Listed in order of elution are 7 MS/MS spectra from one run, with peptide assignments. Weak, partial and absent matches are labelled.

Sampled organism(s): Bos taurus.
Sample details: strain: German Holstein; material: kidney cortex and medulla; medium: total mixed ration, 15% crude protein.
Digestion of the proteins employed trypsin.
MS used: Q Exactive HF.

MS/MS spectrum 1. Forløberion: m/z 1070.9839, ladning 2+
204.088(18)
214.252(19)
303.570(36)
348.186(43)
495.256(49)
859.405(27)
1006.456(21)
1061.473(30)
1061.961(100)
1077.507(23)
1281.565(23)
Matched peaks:
348.186 → y3 +NSK
495.256 → y4 +F
859.405 → y7 +SNY
1006.456 → y8 +F
1077.507 → y9 +A
1281.565 → b13
1061.473 → precursor-H2O^2
1061.961 → precursor-NH3^2
Matches:
- KGEQNSSGTSSAFSNYFNSK with an M+1 precursor (probable, 90%)
Monoisotopic mass: 2138.9505 Da | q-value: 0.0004 | Observed mass: 2139.953 Da (M+1 peak)

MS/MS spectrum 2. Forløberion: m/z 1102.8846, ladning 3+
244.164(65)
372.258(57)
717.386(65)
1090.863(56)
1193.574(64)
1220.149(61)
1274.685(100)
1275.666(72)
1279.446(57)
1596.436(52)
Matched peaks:
244.164 → y2 +PK
372.258 → y3 +K
717.386 → y6 +ETD
1274.685 → y11
1193.574 → b13
Matches:
- KAPGFGGFGSSTVSGGSTTSM[Oxidation]ITETIIETDKPK with an M+2 precursor (possible, 50%)
- KAP[Oxidation]GFGGFGSSTVSGGSTTSMITETIIETDKPK with an M+2 precursor (unlikely, 10%)
- something else (possible, 40%)
Localization is not certain.
Observed mass: 3305.632 Da (M+2 peak)

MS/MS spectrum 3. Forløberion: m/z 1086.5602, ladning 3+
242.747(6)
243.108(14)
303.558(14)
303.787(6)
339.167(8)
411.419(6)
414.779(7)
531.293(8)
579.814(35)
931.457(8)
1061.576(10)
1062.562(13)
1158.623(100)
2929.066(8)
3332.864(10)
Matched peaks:
1061.576 → y9
531.293 → y9^2
1158.623 → y10 +P
579.814 → y10^2
339.167 → b3-H2O
243.108 → internal NQ
Matches:
- EINQTSSSQVYLLSSYNALPPPHEALLER with an M+1 precursor (possible, 55%)
- something else (possible, 45%)
Observed mass: 3256.659 Da (M+1 peak)

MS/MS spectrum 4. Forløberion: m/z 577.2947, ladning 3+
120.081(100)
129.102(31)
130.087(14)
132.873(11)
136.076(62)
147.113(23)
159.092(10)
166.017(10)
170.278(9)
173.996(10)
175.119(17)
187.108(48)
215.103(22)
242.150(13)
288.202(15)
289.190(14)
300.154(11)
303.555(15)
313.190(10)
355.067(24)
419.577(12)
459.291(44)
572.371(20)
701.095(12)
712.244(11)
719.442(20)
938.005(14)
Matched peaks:
147.113 → y1 +K
289.190 → y3 +AA
459.291 → y5 +GL
572.371 → y6 +L
719.442 → y7 +F
215.103 → b2 +DV
129.102 → y1-H2O
130.087 → y1-NH3
187.108 → a2
242.150 → internal GLA
313.190 → internal GLAA
120.081 → F immonium
136.076 → Y immonium
Matches:
- DVINM[Oxidation]GSYNFLGLAAK with an M+1 precursor (probable, 90%)
Monoisotopic mass: 1727.8553 Da | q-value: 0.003 | Observed mass: 1728.862 Da (M+1 peak)

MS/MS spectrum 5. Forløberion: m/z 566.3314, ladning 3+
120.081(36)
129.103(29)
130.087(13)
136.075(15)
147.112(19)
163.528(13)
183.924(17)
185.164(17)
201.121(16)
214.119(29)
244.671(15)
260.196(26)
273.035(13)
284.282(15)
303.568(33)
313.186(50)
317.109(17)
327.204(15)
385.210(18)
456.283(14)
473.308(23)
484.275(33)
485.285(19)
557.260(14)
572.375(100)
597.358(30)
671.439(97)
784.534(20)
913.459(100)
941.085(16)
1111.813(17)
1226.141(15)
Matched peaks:
147.112 → y1 +K
260.196 → y2 +L
473.308 → y4 +NV
572.375 → y5 +V
671.439 → y6 +V
784.534 → y7 +L
385.210 → b3 +[Formyl]-KLD
484.275 → b4 +V
597.358 → b5 +L
913.459 → b8 +SND
130.087 → y1-NH3
456.283 → y4-NH3
129.103 → a1
201.121 → internal LS
214.119 → internal VN
313.186 → internal VVN
317.109 → internal SND
327.204 → internal NVL
Matches:
- [Formyl]-KLDVLSNDLVVNVLK (likely, 80%)
- something else (unlikely, 20%)
Observed mass: 1695.972 Da

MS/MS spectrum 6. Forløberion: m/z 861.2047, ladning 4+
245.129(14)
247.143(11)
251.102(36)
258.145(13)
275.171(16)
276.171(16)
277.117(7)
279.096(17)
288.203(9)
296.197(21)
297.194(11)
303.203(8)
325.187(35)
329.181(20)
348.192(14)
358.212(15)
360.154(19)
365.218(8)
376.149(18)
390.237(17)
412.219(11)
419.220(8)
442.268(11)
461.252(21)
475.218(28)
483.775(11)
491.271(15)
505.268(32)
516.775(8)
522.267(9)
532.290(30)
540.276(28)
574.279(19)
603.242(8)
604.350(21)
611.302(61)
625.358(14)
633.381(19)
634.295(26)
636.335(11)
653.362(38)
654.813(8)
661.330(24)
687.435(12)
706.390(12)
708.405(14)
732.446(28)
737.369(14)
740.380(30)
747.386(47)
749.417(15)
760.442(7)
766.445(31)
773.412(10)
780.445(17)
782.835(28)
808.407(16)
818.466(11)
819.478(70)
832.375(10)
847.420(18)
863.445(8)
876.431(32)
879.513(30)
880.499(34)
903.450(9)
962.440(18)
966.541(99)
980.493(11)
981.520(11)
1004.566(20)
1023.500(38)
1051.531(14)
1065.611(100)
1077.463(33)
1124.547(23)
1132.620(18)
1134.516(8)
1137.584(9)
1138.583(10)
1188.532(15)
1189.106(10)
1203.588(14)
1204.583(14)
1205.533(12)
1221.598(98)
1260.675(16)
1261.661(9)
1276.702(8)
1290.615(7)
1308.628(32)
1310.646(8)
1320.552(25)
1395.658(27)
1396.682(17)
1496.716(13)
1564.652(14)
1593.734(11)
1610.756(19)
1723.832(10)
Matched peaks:
303.203 → y3 +VGK
390.237 → y4 +S
505.268 → y5 +D
634.295 → y6 +E
747.386 → y7 +L
876.431 → y8 +E
1023.500 → y9 +F
1124.547 → y10 +T
1221.598 → y11 +P
611.302 → y11^2
1308.628 → y12 +S
654.813 → y12^2
1395.658 → y13 +S
1496.716 → y14 +T
1610.756 → y15 +N
1723.832 → y16 +L
706.390 → b6
819.478 → b7 +I
966.541 → b8 +F
483.775 → b8^2
1065.611 → b9 +V
1276.702 → b11 +PN
1203.588 → y11-H2O
1204.583 → y11-NH3
1290.615 → y12-H2O
1593.734 → y15-NH3
245.129 → internal PF
247.143 → internal VF
276.171 → internal FK
277.117 → internal FE
325.187 → internal PNI
329.181 → internal ISQ
358.212 → internal PFI
412.219 → internal PNIS
442.268 → internal ISQL
475.218 → internal PTFE
540.276 → internal PNISQ
604.350 → internal PFIFV
653.362 → internal PNISQL
Matches:
- SVFKPFIFVPNISQLLNTSSPTFELEDSVGK with an M+1 precursor (probable, 95%)
Monoisotopic mass: 3439.7915 Da | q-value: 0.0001 | Observed mass: 3440.790 Da (M+1 peak)

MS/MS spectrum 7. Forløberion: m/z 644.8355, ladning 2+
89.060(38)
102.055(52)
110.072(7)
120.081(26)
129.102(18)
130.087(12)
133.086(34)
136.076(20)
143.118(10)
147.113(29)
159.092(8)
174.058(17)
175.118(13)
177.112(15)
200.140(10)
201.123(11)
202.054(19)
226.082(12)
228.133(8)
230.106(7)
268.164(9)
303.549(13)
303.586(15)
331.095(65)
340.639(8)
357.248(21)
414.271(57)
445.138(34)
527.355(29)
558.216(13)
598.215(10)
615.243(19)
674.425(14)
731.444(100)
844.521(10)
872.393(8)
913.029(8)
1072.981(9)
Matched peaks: none made
Matches: unidentified
Observed mass: 1287.656 Da